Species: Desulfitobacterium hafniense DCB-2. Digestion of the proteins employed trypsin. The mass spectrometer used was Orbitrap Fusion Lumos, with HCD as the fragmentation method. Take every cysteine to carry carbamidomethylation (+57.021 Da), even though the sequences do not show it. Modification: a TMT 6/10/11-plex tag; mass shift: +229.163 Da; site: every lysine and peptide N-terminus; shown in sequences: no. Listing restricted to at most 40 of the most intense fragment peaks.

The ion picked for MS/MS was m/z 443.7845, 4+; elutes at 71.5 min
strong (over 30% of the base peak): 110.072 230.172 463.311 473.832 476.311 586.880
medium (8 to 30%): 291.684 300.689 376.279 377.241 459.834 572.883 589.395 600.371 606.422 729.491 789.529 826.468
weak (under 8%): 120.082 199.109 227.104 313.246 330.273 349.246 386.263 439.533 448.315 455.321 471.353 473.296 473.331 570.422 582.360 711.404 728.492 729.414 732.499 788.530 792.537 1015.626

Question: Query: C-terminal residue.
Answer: That is lysine (K).

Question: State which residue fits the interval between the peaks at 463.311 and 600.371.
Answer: Taking the difference yields 137.060, in agreement with histidine (H), residue mass 137.059.

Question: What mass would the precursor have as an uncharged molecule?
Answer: Evaluating 4 × (m/z − 1.00728) gives 1771.109 Da.

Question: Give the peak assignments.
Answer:
376.279: y1 +K
463.311: y2 +S
600.371: y3 +H
300.689: y3++
729.414: y4 +E
826.468: y5 +P
377.241: b1 +F
476.311: b2 +V
589.395: b3 +L
473.832: b4++ +K
586.880: b6++ +PE
582.360: y3-H2O
291.684: y3-H2O++
711.404: y4-H2O
349.246: a1
448.315: a2
439.533: precursor-NH3++++
199.109: internal-PE-CO
227.104: internal-PE
455.321: internal-KP
471.353: internal-LK
570.422: internal-VLK
110.072: H immonium
120.082: F immonium
230.172: cleaved tag

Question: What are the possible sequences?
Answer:
1. FVLKPEHSK - 99%

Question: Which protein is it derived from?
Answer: Anaerobic ribonucleoside-triphosphate reductase (Dhaf_0351, B8G1P5), residues 149 to 157.

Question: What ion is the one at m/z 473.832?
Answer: m/z 473.832, ion b4++, the first 4 residues (FVLK), charge 2+.